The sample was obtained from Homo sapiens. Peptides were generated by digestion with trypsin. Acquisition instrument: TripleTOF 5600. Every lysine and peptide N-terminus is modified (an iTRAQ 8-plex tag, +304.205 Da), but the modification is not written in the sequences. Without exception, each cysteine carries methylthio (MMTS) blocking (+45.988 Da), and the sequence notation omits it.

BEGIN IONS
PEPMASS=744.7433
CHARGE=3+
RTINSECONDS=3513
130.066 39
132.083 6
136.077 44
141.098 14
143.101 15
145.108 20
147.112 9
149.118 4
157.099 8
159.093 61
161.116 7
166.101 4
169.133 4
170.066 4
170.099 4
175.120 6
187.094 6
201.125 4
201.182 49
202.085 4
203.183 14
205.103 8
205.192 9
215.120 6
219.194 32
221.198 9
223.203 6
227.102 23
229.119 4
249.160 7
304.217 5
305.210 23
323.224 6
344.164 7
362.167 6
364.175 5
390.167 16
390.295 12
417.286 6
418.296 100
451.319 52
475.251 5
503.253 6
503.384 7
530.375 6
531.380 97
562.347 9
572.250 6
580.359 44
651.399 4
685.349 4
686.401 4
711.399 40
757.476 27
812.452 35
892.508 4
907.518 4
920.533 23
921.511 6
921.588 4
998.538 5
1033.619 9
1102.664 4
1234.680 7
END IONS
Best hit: ILPEYLSNWTMEK (near certain)
Modifications: only the fixed ones
Precursor error: -1.8 ppm
Organism: Homo sapiens
Precursor neutral mass: 2231.208 Da
Assignments:
Imm-Y	136.077
Imm-W	159.093
LS internal	201.125
PE internal	227.102
cleaved tag	305.210
PEY internal	390.167
b1	418.296
y1	451.319
a2	503.384
b2	531.380
y2-H2O	562.347
y2	580.359
y3	711.399
b4	757.476
y4	812.452
b5	920.533
y5	998.538
b6	1033.619